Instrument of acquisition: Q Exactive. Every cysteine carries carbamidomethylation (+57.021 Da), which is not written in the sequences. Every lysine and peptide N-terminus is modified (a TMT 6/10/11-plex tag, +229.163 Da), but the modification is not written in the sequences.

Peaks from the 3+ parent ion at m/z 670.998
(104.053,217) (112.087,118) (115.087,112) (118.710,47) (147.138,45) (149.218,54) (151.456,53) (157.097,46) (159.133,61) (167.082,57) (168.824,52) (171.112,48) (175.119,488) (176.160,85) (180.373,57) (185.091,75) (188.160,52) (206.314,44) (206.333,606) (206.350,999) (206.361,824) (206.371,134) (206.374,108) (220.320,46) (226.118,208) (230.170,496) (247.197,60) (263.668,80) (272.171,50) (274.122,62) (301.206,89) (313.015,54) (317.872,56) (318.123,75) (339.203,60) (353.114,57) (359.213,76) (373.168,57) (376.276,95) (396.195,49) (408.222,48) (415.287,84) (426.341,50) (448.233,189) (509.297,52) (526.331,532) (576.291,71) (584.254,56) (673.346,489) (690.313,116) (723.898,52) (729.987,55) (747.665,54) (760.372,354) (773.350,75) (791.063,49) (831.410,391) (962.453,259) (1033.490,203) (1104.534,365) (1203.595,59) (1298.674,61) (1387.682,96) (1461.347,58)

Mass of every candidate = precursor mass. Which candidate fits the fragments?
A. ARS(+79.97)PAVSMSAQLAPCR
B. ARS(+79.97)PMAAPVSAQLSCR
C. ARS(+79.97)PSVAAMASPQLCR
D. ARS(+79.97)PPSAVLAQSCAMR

Option C. In terms of matched b and y ions, the counts are 5 for A, 3 for B, 12 for C and 3 for D.

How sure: 0.98
Interpreted peaks:
104.053  M immonium
112.087  R-NH3 immonium
157.097  int PS-CO
167.082  int PS-H2O
171.112  int VA
175.119  y1
185.091  int PS
226.118  int PQ
230.170  intact tag
263.668  b3-H3PO4^2
274.122  int LC
301.206  b1
318.123  y2-NH3
339.203  int PQL
448.233  y3
526.331  b3-H3PO4
576.291  y4
673.346  y5
760.372  y6
831.410  y7
962.453  y8
1033.490  y9
1104.534  y10
1203.595  y11
1387.682  y13